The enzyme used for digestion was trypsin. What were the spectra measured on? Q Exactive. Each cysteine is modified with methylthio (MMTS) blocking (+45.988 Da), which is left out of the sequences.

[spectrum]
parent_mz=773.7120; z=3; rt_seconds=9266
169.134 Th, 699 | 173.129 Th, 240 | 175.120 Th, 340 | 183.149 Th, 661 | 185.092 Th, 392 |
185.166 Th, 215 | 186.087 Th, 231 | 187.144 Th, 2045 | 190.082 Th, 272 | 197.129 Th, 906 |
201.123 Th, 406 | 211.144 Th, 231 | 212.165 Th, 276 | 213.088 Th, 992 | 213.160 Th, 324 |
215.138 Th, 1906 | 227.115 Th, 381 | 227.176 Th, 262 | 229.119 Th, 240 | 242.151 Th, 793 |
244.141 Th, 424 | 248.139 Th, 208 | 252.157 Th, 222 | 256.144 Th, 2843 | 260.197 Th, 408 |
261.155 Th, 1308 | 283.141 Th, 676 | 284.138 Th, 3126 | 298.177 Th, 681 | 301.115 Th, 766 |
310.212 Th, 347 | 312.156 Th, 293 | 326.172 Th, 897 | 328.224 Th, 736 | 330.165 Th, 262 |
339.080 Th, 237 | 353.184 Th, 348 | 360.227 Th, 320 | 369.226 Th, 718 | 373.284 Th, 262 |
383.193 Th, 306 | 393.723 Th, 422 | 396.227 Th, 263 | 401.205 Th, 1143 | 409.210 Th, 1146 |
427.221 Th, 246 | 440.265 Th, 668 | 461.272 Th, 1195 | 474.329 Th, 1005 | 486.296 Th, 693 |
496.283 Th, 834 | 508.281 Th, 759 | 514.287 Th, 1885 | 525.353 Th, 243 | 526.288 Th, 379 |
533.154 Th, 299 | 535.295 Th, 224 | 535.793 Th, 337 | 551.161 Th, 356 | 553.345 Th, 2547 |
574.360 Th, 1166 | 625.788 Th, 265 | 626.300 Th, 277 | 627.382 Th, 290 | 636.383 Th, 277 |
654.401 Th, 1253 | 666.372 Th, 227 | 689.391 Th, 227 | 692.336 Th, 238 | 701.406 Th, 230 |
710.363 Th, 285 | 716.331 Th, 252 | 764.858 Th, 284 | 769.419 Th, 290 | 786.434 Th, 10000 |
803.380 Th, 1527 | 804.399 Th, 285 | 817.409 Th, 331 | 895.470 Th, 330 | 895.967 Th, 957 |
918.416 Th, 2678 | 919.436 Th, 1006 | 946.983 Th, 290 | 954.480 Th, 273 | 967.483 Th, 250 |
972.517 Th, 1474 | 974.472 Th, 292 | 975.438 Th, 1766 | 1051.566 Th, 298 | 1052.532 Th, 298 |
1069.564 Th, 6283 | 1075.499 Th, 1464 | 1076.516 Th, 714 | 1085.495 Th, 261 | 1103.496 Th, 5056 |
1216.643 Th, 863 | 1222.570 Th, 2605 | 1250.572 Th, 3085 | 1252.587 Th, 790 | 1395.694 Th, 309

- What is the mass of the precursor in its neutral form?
  Mass (neutral) 2318.114 Da, computed as (m/z − 1.00728) × 3.

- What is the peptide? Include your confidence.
  SRPVITCN(+0.98)GQFPWPDITVNK (confident)

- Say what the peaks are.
  * 261.155 = y(2)
* 360.227 = y(3)
* 461.272 = y(4)
* 574.360 = y(5)
* 689.391 = y(6)
* 786.434 = y(7)
* 393.723 = y(7)(2+)
* 972.517 = y(8)
* 1069.564 = y(9)
* 535.295 = y(9)(2+)
* 1216.643 = y(10)
* 244.141 = b(2)
* 440.265 = b(4)
* 553.345 = b(5)
* 654.401 = b(6)
* 803.380 = b(7)
* 918.416 = b(8)
* 975.438 = b(9)
* 1103.496 = b(10)
* 1250.572 = b(11)
* 625.788 = b(11)(2+)
* 769.419 = y(7)-17
* 1051.566 = y(9)-18
* 1052.532 = y(9)-17
* 526.288 = y(9)-18(2+)
* 227.115 = b(2)-17
* 636.383 = b(6)-18
* 1085.495 = b(10)-18
* 525.353 = a(5)
* 1075.499 = a(10)
* 1222.570 = a(11)
* 169.134 = internal PV-28
* 173.129 = internal TV-28
* 185.092 = internal PD-28
* 185.166 = internal VI-28
* 186.087 = internal GQ
* 187.144 = internal IT-28
* 197.129 = internal PV
* 201.123 = internal TV
* 213.088 = internal PD
* 213.160 = internal VI
* 215.138 = internal IT
* 229.119 = internal DI
* 256.144 = internal PW-28
* 284.138 = internal PW
* 301.115 = internal N(+0.98)GQ
* 310.212 = internal PVI
* 312.156 = internal DIT-18
* 326.172 = internal PDI
* 330.165 = internal DIT
* 427.221 = internal PDIT